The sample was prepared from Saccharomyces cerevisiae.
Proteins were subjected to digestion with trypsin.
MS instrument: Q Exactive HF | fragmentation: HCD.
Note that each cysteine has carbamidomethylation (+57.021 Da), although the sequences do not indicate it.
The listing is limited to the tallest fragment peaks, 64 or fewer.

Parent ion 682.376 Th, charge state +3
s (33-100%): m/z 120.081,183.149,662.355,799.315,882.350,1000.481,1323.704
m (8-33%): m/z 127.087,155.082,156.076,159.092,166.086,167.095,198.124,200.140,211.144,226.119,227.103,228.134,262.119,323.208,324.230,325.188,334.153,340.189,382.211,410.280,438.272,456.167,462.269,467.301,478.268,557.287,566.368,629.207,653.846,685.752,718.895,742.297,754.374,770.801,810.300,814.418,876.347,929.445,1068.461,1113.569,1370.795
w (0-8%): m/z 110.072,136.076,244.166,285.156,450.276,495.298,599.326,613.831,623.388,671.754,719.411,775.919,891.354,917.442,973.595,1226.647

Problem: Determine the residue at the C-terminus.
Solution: R, arginine.

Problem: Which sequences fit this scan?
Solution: GGLGPINIPLLADTNHSLSR
Conf.: confident

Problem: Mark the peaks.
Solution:
mz,ion
110.072,immonium H
200.140,a3
228.134,b3
285.156,b4
324.230,internal IPL
325.188,internal PIN
382.211,b5
438.272,internal PINI
462.269,y4
467.301,a6
495.298,b6
557.287,y10 2+
599.326,y5
613.831,y11 2+
653.846,y12-NH3 2+
662.355,y12 2+
718.895,y13 2+
775.919,y14 2+
814.418,y7
929.445,y8
1000.481,y9
1113.569,y10
1226.647,y11
1323.704,y12

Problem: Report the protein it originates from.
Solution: Peroxiredoxin TSA1 (TSA1, P34760), residues 91 to 110.

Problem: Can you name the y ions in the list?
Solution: y4, y5, y7, y8, y9, y10, y11, y12, y13 and y14.

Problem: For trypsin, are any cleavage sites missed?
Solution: None present.